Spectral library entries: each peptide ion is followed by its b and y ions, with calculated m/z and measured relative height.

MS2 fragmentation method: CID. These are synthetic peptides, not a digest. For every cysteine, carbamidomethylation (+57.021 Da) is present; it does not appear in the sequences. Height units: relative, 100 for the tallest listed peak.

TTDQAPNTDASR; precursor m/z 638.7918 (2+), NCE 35
203.1026/2 b2
262.1510/2 y2
318.1296/2 b3
333.1881/3 y3
380.6828/1 y7^2
416.2014/2 y8^2
446.1881/7 b4
448.2150/4 y4
480.2307/1 y9^2
517.2253/24 b5
537.7441/14 y10^2
549.2627/2 y5
588.2680/2 y11^2
614.2780/1 b6
663.3057/2 y6
728.3210/1 b7
760.3584/100 y7
829.3687/1 b8
831.3955/28 y8
944.3956/2 b9
959.4541/5 y9
1015.4327/1 b10
1074.4811/8 y10
1102.4647/1 b11
1175.5287/1 y11

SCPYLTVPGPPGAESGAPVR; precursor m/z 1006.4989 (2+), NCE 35
345.1227/1 b3
371.2401/1 y3
442.2773/1 y4
470.7460/1 y10^2
499.2987/1 y5
508.1860/1 b4
519.2723/1 y11^2
586.3307/1 y6
596.3094/1 y13^2
621.2701/3 b5
696.3675/1 y15^2
715.3734/1 y7
722.3178/2 b6
786.4105/2 y8
821.3862/14 b7
834.4412/1 y17^2
843.4319/1 y9
882.9676/10 y18^2
918.4390/1 b8
940.4847/1 y10
975.4604/2 b9
1037.5375/3 y11
1072.5132/1 b10
1094.5588/2 y12
1169.5659/1 b11
1191.6117/100 y13
1226.5874/1 b12
1290.6801/7 y14
1297.6245/1 b13
1391.7278/6 y15
1426.6671/1 b14
1504.8118/1 y16
1513.6991/1 b15
1570.7206/1 b16
1641.7577/2 b17
1667.8751/1 y17
1764.9279/1 y18
1837.8789/1 b19

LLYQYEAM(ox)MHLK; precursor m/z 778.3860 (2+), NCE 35
227.1754/3 b2
260.1969/2 y2
390.2387/6 b3
397.2558/7 y3
438.2093/3 y7^2
518.2973/9 b4
528.2963/9 y4
583.7703/8 y9^2
648.7912/6 b10^2
665.3019/76 y10^2
675.3317/13 y5
681.3607/6 b5
705.3333/6 b11^2
721.8440/18 y11^2
746.3688/100 y6
810.4033/2 b6
875.4114/26 y7
881.4404/3 b7
1028.4757/3 b8
1038.4747/52 y8
1159.5162/4 b9
1166.5333/14 y9
1296.5752/10 b10
1329.5966/12 y10
1409.6592/10 b11
1442.6807/1 y11

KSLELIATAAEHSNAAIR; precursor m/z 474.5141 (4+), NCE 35
165.1128/1 b3^2
175.1190/10 y1
180.1237/1 y3^2
216.1343/3 b2
256.8086/1 y7^3
286.1761/2 b5^2
288.2030/9 y2
299.8228/2 y8^3
316.1797/6 y6^2
323.5018/2 y9^3
329.2183/8 b3
342.7182/21 b6^2
347.1808/5 y10^3
359.2401/8 y3
378.2367/28 b7^2
380.8634/26 y11^3
384.7092/7 y7^2
404.5424/50 y12^3
422.2347/5 b12^3
428.7606/15 b8^2
430.2773/13 y4
442.2371/13 y13^3
449.2305/13 y8^2
451.2454/11 b13^3
458.2609/29 b4
464.2791/19 b9^2
484.7491/43 y9^2
489.2597/6 b14^3
499.7977/9 b10^2
512.9387/11 b15^3
520.2676/43 y10^2
536.6178/3 b16^3
544.3202/11 y5
560.6407/14 y16^3
564.3190/7 b11^2
570.7914/33 y11^2
571.3450/100 b5
574.3124/8 b17^3
589.6514/17 y17^3
606.3100/67 y12^2
631.3522/11 y6
662.8521/6 y13^2
676.3644/3 b13^2
684.4291/33 b6
719.3940/2 y14^2
733.3859/2 b14^2
755.4662/8 b7
768.4111/2 y7
783.9153/1 y15^2
804.4230/1 b16^2
840.4574/1 y16^2
856.5139/1 b8
897.4537/1 y8
927.5510/2 b9
968.4908/1 y9
998.5881/1 b10

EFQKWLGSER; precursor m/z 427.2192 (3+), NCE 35
175.1190/1 y1
196.1004/1 y3^2
224.6112/9 y4^2
267.1396/1 b4^2
277.1183/1 b2
281.1532/5 y5^2
304.1616/2 y2
360.1792/1 b5^2
374.1928/4 y6^2
391.1936/6 y3
416.7213/8 b6^2
438.2403/25 y7^2
445.2320/1 b7^2
448.2150/100 y4
488.7480/1 b8^2
502.2696/6 y8^2
533.2719/1 b4
561.2991/4 y5
575.8038/1 y9^2
719.3511/1 b5
747.3784/1 y6
832.4352/1 b6